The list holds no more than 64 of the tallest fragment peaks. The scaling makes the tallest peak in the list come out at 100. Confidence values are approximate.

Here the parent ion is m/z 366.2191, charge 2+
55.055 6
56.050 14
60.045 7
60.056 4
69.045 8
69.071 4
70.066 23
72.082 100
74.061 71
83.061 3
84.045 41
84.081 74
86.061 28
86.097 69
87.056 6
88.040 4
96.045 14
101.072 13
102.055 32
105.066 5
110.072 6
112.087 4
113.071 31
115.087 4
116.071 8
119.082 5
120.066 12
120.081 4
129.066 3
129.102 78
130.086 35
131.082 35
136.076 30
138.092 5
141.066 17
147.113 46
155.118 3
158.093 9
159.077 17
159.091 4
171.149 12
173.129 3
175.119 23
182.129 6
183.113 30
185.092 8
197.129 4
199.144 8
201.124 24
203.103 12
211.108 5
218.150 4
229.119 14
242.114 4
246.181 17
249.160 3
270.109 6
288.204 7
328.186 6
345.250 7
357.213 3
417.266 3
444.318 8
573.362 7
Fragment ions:
mz,ion
147.11,y1
246.18,y2
345.25,y3
444.32,y4
573.36,y5
159.08,b2
129.10,y1-H2O
130.09,y1-NH3
141.07,b2-H2O
270.11,b3-H2O
131.08,a2
357.21,precursor-H2O++
328.19,internal-EVV
72.08,immonium V
74.06,immonium T
84.05,immonium E-H2O
84.08,immonium K-NH3
102.06,immonium E
Sequence: GTEVVVK [secure]
Modifications: none | Precursor mass error: +1.6 ppm | Explained intensity: 54% | Bonds covered: 5 of 6 | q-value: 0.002 | Precursor neutral mass: 730.424 Da | Cleavage: one end was not made by the enzyme

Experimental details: This one is from Oryctolagus sp. 'Rabbit_OD'. The proteins had been digested by trypsin. The spectra were recorded with HCD fragmentation.